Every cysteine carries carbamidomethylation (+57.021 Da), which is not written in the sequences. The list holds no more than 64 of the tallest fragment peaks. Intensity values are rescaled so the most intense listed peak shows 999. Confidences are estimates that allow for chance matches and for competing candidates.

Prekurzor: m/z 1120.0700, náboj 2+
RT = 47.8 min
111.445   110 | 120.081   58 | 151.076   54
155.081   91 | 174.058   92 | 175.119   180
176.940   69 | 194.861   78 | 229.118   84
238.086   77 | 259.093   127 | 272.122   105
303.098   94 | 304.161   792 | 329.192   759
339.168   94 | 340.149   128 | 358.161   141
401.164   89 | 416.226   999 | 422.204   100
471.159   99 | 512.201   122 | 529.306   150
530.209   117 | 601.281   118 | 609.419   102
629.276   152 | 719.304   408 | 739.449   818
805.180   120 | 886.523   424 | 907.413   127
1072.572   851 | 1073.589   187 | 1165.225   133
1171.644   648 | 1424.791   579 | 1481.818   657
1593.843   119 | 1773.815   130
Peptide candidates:
  GDVEEVQGPGVVGEFPIISPGR via the M+1 peak	0.85
  something unlisted	0.15
Modified residues: none
Chemical formula: C99H156N26O33
Calculated monoisotopic mass: 2237.1328 Da
Matched intensity: 71%
Source protein: F-box only protein 3 (FBXO3, Q9UK99)
Taxon: Homo sapiens
Order not fixed by the main ion series: G1-V3, P9-V11, G13-E14, P16-I17, P20-G21
Matched peaks: 120.081 [F immonium], 155.081 [int(GP)], 175.119 [y1], 229.118 [int(VE)], 259.093 [int(EE)], 272.122 [b3], 329.192 [y3], 340.149 [int(VEE-H2O)], 358.161 [int(VEE)], 401.164 [b4], 416.226 [y4], 512.201 [b5-H2O], 529.306 [y5], 530.209 [b5], 601.281 [a6], 629.276 [b6], 739.449 [y7], 886.523 [y8], 1072.572 [y10], 1171.644 [y11], 1424.791 [y14], 1481.818 [y15]

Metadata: Sample species: Homo sapiens. Protein cleavage by trypsin. Fragmentation used: HCD.